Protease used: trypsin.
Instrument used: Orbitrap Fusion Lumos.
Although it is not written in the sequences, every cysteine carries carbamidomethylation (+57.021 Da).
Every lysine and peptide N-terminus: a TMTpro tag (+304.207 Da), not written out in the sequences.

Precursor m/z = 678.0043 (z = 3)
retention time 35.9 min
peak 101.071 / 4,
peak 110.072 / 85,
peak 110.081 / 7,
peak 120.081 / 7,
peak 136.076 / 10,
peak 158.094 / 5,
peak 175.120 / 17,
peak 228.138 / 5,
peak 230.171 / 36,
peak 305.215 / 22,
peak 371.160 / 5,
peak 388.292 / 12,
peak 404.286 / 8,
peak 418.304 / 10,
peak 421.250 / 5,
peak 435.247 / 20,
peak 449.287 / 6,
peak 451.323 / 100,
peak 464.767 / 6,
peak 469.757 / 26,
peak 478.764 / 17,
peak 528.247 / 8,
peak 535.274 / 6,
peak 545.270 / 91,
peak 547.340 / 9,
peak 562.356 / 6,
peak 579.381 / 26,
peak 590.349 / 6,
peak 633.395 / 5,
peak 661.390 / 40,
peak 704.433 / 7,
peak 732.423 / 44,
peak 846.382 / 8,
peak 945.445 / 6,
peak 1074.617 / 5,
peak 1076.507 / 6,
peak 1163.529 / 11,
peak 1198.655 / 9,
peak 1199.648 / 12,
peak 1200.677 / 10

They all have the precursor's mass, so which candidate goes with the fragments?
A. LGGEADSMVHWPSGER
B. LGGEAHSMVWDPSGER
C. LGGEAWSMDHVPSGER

B fits best. How many b and y ions match? 5 for A, 10 for B and 5 for C.

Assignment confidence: very strong, 99%
Labelled peaks:
  110.07 Imm-H
  158.09 y1-17
  175.12 y1
  305.22 whole tag
  371.16 internal PSGE
  418.30 b1
  435.25 b6^2
  469.76 b7-18^2
  478.76 b7^2
  528.25 y5-17
  535.27 b8-18^2
  545.27 y5
  633.40 a4
  661.39 b4
  704.43 a5
  732.42 b5
  846.38 y7
  945.45 y8
  1076.51 y9
  1163.53 y10